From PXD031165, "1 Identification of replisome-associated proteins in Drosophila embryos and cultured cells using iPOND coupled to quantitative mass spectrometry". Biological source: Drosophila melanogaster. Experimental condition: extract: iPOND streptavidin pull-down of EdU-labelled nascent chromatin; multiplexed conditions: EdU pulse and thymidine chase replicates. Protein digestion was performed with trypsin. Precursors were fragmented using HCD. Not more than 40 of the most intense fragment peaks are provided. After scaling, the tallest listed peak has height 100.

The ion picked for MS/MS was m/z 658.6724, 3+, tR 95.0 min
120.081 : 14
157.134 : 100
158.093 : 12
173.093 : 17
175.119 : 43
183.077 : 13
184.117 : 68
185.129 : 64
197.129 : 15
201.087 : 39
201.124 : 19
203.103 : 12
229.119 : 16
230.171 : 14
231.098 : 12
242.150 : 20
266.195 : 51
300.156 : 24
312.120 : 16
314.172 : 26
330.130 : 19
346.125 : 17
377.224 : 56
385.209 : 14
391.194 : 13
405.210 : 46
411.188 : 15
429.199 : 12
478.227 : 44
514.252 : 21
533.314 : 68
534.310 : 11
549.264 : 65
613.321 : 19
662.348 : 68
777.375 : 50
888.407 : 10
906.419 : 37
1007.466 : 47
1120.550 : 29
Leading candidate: ALEAEVLQLTEDLASSER (confidence 0.99)
Mods: none | Elemental formula: C83H140N22O33 | Precursor error: +0.0 ppm | Intensity explained: 71% | Backbone bonds with an ion: 14 of 17 | Order not fixed by the main ion series: A1-L2, L7-Q8, S16-E17
Explained peaks:
157.13  a2+
662.35  y6+
549.26  y5+
185.13  b2+
777.38  y7+
1007.47  y9+
478.23  y4+
175.12  y1+
201.09  internal EA
906.42  y8+
1120.55  y10+
314.17  b3+
300.16  internal AEV
514.25  b5+
242.15  internal LQ
201.12  internal EV-CO
330.13  internal EAE
613.32  b6+
346.13  internal TED
173.09  internal EA-CO
312.12  internal EAE-H2O
229.12  internal EV
385.21  b4+
183.08  internal EA-H2O
391.19  y3+
231.10  internal TE
203.10  internal TE-CO
158.09  y1-NH3+
429.20  internal EAEV
888.41  y8-H2O+